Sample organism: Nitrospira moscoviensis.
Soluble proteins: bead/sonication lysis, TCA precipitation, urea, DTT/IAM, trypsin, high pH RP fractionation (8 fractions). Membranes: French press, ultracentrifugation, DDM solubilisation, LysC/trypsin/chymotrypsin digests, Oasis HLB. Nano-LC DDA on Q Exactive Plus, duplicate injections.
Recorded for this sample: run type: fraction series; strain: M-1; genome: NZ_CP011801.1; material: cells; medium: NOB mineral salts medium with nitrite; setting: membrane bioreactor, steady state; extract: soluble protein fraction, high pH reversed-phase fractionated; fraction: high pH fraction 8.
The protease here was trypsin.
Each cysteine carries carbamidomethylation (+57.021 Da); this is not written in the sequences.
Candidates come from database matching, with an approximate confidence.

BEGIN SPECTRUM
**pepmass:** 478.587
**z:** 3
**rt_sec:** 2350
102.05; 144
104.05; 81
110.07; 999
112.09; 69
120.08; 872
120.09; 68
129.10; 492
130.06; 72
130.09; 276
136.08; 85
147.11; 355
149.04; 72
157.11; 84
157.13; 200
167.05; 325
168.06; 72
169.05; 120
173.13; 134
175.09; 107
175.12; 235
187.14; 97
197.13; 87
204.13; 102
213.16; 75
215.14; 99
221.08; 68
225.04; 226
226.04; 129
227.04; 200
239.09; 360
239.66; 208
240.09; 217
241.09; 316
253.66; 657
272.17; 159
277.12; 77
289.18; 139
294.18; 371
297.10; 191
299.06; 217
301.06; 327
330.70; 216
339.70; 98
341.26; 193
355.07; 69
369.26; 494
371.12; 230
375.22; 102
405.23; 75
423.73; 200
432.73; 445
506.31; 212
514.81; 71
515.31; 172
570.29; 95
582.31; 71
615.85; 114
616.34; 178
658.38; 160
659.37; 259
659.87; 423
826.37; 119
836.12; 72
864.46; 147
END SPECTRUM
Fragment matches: [(147.11, "y1"), (294.18, "y2"), (570.29, "y4"), (369.26, "b3"), (506.31, "b4"), (253.66, "b4^2"), (289.18, "b5^2"), (339.70, "b6^2"), (375.22, "b7^2"), (864.46, "b8"), (432.73, "b8^2"), (129.10, "y1-H2O"), (130.09, "y1-NH3"), (120.08, "b2-NH3^2"), (330.70, "b6-H2O^2"), (423.73, "b8-H2O^2"), (341.26, "a3"), (213.16, "internal VI"), (277.12, "internal FE"), (102.05, "imm(E)"), (110.07, "imm(H)"), (112.09, "imm(R-NH3)")]
Rank 1: RVIHATADFEFK
Est. probability: 0.99
Molecular formula: C66H100N18O18; Backbone bonds with an ion: 8 of 11; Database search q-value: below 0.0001; From protein: Cobalt-precorrin-8X methylmutase (cbiC, A0A0K2GAX8); Residues: 41-52; Organism: Nitrospira moscoviensis; Order not fixed by the main ion series: R1-I3, F9-E10